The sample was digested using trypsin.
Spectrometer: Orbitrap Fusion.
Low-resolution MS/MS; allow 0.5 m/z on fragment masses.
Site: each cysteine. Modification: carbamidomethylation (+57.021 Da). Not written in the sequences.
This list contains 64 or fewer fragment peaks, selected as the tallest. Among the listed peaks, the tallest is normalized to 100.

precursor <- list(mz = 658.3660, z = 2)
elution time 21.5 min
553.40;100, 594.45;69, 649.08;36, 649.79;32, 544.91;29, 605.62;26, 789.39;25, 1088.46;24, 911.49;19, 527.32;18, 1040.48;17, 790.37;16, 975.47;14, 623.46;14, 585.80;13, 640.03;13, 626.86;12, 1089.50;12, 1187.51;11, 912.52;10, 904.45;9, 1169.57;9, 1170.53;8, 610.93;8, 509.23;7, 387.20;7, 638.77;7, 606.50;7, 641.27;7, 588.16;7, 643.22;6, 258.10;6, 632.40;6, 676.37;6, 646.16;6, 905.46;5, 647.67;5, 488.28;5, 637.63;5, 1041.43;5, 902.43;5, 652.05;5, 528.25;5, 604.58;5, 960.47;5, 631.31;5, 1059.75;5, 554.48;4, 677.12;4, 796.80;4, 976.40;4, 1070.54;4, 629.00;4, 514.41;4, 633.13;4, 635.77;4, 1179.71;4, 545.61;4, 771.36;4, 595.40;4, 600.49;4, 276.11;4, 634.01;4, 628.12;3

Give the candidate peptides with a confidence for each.
1. KVLADIRDEEK: 99%

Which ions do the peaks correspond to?
258.10 [y2-H2O], 276.11 [y2], 387.20 [y3-H2O], 488.28 [y8++], 509.23 [b5-H2O], 527.32 [b5], 528.25 [b5 isotope], 544.91 [y9++], 594.45 [y10++], 649.08 [p-H2O++], 676.37 [y5], 771.36 [y6-H2O], 789.39 [y6], 790.37 [y6 isotope], 904.45 [y7], 905.46 [y7 isotope], 911.49 [b8], 912.52 [b8 isotope], 975.47 [y8], 976.40 [y8 isotope], 1040.48 [b9], 1041.43 [b9 isotope], 1070.54 [y9-H2O], 1088.46 [y9], 1089.50 [y9 isotope], 1169.57 [b10], 1187.51 [y10]

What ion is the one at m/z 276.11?
The peak at m/z 276.11 is the ion y2, which here means the last 2 residues (EK), charge 1+.

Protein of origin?
Demethoxyubiquinone hydroxylase family protein (PTZ04_11995, A0ABT5USZ7), residues 53 to 63; number of other genes with the same peptide: 2.

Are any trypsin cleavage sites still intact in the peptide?
2, after K1 and R7.